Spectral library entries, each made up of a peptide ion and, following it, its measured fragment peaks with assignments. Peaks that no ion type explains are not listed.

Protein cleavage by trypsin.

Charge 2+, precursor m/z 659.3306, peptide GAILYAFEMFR
[227.172, 7] internal IL
[242.145, 14] b(3)
[322.187, 4] y(2)
[327.240, 3] a(4)
[348.187, 2] internal LYA
[355.231, 28] b(4)
[453.220, 11] y(3)
[490.297, 5] a(5)
[518.295, 4] b(5)
[561.335, 3] a(6)
[564.249, 1] y(4)-H2O
[582.264, 21] y(4)
[589.328, 4] b(6)
[650.332, 4] precursor-H2O²⁺
[712.313, 2] y(5)-NH3
[729.334, 54] y(5)
[783.345, 2] y(6)-NH3
[800.372, 100] y(6)
[945.421, 2] y(7)-H2O
[963.435, 67] y(7)
[1076.514, 22] y(8)
Probability correct: 99%

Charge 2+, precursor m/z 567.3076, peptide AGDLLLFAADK
[244.087, 17] b(3)
[262.134, 8] y(2)
[333.173, 8] y(3)
[339.163, 2] b(4)-H2O
[357.173, 21] b(4)
[404.207, 35] y(4)
[405.172, 3] internal FAAD
[442.266, 9] a(5)
[452.247, 3] b(5)-H2O
[470.257, 18] b(5)
[551.278, 52] y(5)
[558.301, 2] precursor-H2O²⁺
[565.334, 1] b(6)-H2O
[583.334, 3] b(6)
[646.353, 3] y(6)-H2O
[664.362, 100] y(6)
[777.446, 74] y(7)
[801.434, 2] b(8)
[890.534, 21] y(8)
[1005.556, 10] y(9)
[1062.579, 3] y(10)
Probability correct: 99%